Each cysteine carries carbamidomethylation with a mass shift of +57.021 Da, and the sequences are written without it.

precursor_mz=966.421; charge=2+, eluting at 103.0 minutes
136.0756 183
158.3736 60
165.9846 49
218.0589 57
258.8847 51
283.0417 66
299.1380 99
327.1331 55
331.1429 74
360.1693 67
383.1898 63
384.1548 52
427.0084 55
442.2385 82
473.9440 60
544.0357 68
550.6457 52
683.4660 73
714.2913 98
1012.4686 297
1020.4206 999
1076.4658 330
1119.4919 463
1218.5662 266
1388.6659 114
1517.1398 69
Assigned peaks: 136.0756 -> immonium Y, 218.0589 -> internal GC, 299.1380 -> a2, 327.1331 -> b2, 331.1429 -> internal CGL, 384.1548 -> b3, 714.2913 -> b6, 1020.4206 -> y8, 1119.4919 -> y9, 1218.5662 -> y10, 1388.6659 -> y12
Assignment: YYGCGLVVPECLEGCR (very likely, 90%)
Modified residues: only the fixed ones
Chemical formula: C82H126N22O26S3
Theoretical neutral mass: 1930.8376 Da
Explained intensity: 63%
Bonds covered: 6 of 15
Source protein: Arsenite methyltransferase (AS3MT, A0A671TWS0)
Observed mass: 1930.827 Da
Order taken from the database: G5-L6, P9-R16

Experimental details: Derived from Sparus aurata. Sample conditions: material: liver; trial: net handling; time: 45 days. Proteins were cut into peptides with trypsin. MS used: Q Exactive.